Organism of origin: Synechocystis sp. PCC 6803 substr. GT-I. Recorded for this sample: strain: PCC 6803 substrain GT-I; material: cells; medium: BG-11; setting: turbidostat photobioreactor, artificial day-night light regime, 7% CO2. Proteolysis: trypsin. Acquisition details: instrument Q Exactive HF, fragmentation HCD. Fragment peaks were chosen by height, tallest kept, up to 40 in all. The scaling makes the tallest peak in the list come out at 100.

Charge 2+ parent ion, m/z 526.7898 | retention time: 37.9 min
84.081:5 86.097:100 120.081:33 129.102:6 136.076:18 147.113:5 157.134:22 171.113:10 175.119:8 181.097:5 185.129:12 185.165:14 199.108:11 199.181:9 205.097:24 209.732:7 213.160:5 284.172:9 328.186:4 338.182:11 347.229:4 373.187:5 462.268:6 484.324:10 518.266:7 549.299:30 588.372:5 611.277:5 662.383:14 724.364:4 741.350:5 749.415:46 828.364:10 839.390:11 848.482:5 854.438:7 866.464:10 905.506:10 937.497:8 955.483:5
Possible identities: {"FGVSISTVSR": "almost certain, 99%"}
PTMs: none
Theoretical neutral mass: 1051.5662 Da
Precursor error: -1.1 ppm
Explained intensity: 53%
Species: Synechocystis sp.
Measured neutral mass: 1051.565 Da
Order not fixed by the main ion series: T7-S9
What each peak is: 86.10: L/I immonium, 749.42: y7+, 120.08: F immonium, 549.30: y5+, 205.10: b2+, 662.38: y6+, 905.51: y9+, 175.12: y1+, 462.27: y4+, 373.19: b4-H2O+, 848.48: y8+
Another precursor seems to contribute: VLDLSADYR, 2+, precursor 526.27. Ions: 213.16: b2+, 328.19: b3+, 338.18: y2+, 611.28: y5+, 724.36: y6+, 839.39: y7+